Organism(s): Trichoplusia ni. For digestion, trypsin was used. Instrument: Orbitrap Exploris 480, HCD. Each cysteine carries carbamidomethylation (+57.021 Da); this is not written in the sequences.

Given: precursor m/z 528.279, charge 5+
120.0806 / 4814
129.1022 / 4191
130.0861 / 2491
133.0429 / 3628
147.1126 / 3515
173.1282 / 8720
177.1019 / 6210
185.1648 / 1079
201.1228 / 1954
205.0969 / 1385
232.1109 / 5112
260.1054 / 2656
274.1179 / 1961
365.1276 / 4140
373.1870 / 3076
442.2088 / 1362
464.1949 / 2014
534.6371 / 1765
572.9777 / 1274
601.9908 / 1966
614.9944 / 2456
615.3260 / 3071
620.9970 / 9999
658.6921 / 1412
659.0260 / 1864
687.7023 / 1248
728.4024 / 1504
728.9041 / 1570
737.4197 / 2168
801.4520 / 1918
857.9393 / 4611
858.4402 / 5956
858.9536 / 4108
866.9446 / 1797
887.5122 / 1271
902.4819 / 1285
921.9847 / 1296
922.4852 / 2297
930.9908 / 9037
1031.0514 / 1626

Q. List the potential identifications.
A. GFCVISLGSDQSIRMVMDRLPKK, probability 99%

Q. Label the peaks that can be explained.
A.
- 120.0806: imm(F)
- 129.1022: y1-18
- 130.0861: y1-17
- 133.0429: imm(C(cam))
- 147.1126: y1
- 173.1282: internal-IS-28
- 177.1019: a2
- 201.1228: internal-IS
- 205.0969: b2
- 232.1109: internal-CV-28
- 260.1054: internal-CV
- 365.1276: b3
- 373.1870: internal-CVI
- 464.1949: b4
- 534.6371: y13^3
- 572.9777: y14^3
- 601.9908: y15^3
- 620.9970: y16^3
- 658.6921: y17^3
- 659.0260: y17^3 13C
- 687.7023: y18^3
- 728.9041: y12-17^2
- 737.4197: y12^2
- 801.4520: y13^2
- 887.5122: y7
- 902.4819: y15^2
- 921.9847: y16-18^2
- 922.4852: y16-17^2
- 930.9908: y16^2
- 1031.0514: y18^2

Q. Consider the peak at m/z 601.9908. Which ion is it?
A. That's y15^3 at m/z 601.9908, in other words the last 15 residues (SDQSIRMVMDRLPKK), charge 3+.

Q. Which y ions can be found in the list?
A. y1, y7, y12, y13, y14, y15, y16, y17 and y18.

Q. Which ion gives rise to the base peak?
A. The identity of the m/z 620.9970 peak is y16^3: the last 16 residues (GSDQSIRMVMDRLPKK), charge 3+.

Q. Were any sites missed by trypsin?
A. 3, namely after R14, R19 and K22.